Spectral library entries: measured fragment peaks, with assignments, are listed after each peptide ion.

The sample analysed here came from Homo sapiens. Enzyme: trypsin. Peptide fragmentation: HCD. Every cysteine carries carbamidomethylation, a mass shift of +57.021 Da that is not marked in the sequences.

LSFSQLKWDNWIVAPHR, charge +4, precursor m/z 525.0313
110.072|37 "imm H"
120.081|211 "imm F"
125.108|32
129.103|88
130.065|142
132.081|72
143.118|26
158.093|29 "y1-NH3"
159.092|461 "imm W"
173.129|105 "a2"
175.119|270 "y1"
185.165|32
187.088|27
201.124|86 "b2"
205.120|78 "y3²⁺"
207.112|115
216.098|47 "internal SQ"
233.165|34
235.118|80 "internal PH"
242.186|25 "internal LK"
252.146|49
295.152|26 "y2-NH3"
312.179|55 "y2"
330.181|30 "b3-H2O"
349.199|30
391.216|26
392.204|109 "y3-NH3"
409.231|379 "y3"
480.268|332 "y4"
545.270|32 "b5-H2O"
562.312|33 "y5-NH3"
579.337|1000 "y5"
688.369|25
692.421|139 "y6"
703.352|25 "b11²⁺"
713.303|33
730.329|25
843.416|29
1106.543|33
1219.610|41 "b10"
How sure: 99%

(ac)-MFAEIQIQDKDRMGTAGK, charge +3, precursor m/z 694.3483
110.073|68
120.082|1000 "imm F"
129.103|346 "y1-H2O"
130.088|88 "y1-NH3"
136.077|97
146.064|184 "a1"
147.114|151 "y1"
173.130|72
175.120|161
183.151|157
185.166|188
191.119|78 "internal FA-CO"
199.182|178
203.086|72
219.115|82 "internal FA"
272.971|92
274.123|70
313.026|67
321.129|434 "b2"
348.157|181 "internal FAE"
392.167|184 "b3"
521.309|75
587.643|89 "y16³⁺"
628.820|83
636.661|209 "y17³⁺"
660.343|70 "y12²⁺"
660.839|82 "y12²⁺+i"
715.867|158 "y13-NH3²⁺"
724.381|292 "y13²⁺"
725.363|66
780.919|426 "y14²⁺"
836.928|85 "y15-NH3²⁺"
845.439|471 "y15²⁺"
880.963|489 "y16²⁺"
881.460|638 "y16²⁺+i"
881.951|284
954.498|341 "y17²⁺"
963.510|66 "y9"
1078.538|67 "y10"
1206.597|77 "y11"
How sure: 99%